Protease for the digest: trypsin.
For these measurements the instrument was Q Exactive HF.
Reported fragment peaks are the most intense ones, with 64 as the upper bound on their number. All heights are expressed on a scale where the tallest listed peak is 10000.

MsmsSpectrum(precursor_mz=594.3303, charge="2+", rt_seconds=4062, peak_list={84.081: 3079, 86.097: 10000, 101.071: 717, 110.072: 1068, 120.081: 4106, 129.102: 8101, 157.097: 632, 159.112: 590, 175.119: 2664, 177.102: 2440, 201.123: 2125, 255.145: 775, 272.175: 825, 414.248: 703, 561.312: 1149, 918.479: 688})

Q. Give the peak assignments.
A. y1 +R at 175.119 | y2 +P at 272.175 | y4 +AA at 414.248 | y5 +F at 561.312 | y9 at 918.479 | b2 +GV at 157.097 | y2-NH3 at 255.145 | a2 at 129.102 | imm. L/I at 86.097 | imm. F at 120.081

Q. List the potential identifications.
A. GVLGNSVFAAPR
P(correct): 0.99
Could also be: nothing close

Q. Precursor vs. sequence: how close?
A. The theoretical value, m/z 594.3302, yields a relative error of +0.2 ppm.